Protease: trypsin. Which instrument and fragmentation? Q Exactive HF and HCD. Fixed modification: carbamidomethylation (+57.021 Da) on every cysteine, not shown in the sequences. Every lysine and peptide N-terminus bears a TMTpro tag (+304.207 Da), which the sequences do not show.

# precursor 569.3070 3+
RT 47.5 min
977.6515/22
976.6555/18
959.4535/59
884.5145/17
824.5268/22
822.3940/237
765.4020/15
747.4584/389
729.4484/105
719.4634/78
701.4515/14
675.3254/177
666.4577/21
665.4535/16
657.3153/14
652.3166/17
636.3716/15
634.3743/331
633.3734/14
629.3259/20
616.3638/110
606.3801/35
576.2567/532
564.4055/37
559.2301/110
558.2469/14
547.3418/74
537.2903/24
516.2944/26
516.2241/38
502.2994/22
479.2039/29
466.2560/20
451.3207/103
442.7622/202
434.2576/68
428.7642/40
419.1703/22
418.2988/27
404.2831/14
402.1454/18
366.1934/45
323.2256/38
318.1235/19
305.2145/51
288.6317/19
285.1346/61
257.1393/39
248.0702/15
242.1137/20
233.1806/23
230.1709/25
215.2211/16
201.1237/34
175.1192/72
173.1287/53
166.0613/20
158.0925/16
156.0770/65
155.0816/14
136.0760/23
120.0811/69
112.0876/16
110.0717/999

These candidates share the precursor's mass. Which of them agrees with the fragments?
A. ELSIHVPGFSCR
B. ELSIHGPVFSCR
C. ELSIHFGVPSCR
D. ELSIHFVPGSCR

Answer D: ELSIHFVPGSCR.

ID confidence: firm
Fragment matches: 110.07 -> imm(H); 112.09 -> imm(R-NH3); 120.08 -> imm(F); 155.08 -> internal-PG; 158.09 -> y1-NH3; 173.13 -> internal-LS-CO; 175.12 -> y1; 201.12 -> internal-LS; 242.11 -> internal-PGS; 248.07 -> internal-SC; 257.14 -> internal-HF-CO; 285.13 -> internal-HF; 288.63 -> y5²⁺; 305.21 -> cleaved tag; 318.12 -> y2-NH3; 402.15 -> internal-PGSC; 434.26 -> b1; 442.76 -> b5²⁺; 479.20 -> y4; 516.29 -> b6²⁺; 547.34 -> b2; 558.25 -> y5-H2O; 559.23 -> y5-NH3; 576.26 -> y5; 606.38 -> a3; 616.36 -> b3-H2O; 634.37 -> b3; 657.32 -> y6-H2O; 675.33 -> y6; 719.46 -> a4; 729.45 -> b4-H2O; 747.46 -> b4; 822.39 -> y7; 884.51 -> b5; 959.45 -> y8